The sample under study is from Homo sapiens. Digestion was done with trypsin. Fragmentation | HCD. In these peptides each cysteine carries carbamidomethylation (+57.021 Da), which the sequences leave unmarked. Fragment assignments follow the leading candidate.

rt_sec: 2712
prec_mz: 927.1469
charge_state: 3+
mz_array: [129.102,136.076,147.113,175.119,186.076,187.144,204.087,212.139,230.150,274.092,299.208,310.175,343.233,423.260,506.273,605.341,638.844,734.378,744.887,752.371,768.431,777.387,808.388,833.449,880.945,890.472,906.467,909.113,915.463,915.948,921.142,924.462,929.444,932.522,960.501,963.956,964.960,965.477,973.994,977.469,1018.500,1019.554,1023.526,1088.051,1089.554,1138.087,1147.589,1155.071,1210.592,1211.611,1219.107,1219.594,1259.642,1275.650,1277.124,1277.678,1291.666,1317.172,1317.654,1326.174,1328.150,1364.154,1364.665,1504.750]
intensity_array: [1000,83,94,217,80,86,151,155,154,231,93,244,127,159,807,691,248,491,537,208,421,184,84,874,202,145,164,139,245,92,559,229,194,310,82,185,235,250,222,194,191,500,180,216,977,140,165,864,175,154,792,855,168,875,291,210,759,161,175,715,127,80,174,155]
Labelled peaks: y1 +R (175.119), y4 +PYA (506.273), y5 +V (605.341), y6 +E (734.378), y7 +V (833.449), y8 +V (932.522), y9 +S (1019.554), y12 +GSQ (1291.666), y14^2+ +PD (752.371), y20^2+ (1089.554), y21^2+ +M (1155.071), y22^2+ +Q (1219.107), y23^2+ +I (1275.650), y24^2+ +T (1326.174), b2 +KT (230.150), b3 +I (343.233), b11^2+ (638.844), b13^2+ +PD (744.887), b16^2+ +GSQ (880.945), b17^2+ +S (924.462), b18^2+ +V (973.994), b19^2+ +V (1023.526), b20^2+ +E (1088.051), y22-17^2+ (1210.592), y24-18^2+ (1317.172), y24-17^2+ (1317.654), b2-18 (212.139), b11-17 (1259.642), b15-17^2+ (808.388), b17-18^2+ (915.463), b17-17^2+ (915.948), b18-17^2+ (965.477), precursor-18^3+ (921.142), imm(Y) (136.076)
Best hit: KTIQMGSFRINPDGSQSVVEVPYAR
Certainty: confident
Other candidates: none in contention
Chemical formula: C121H195N35O38S; Theoretical neutral mass: 2778.4123 Da; Bond coverage: 14 of 24; Protein match: Protein canopy homolog 2 (CNPY2, Q9Y2B0); Protein's organism: Homo sapiens; Precursor neutral mass: 2778.419 Da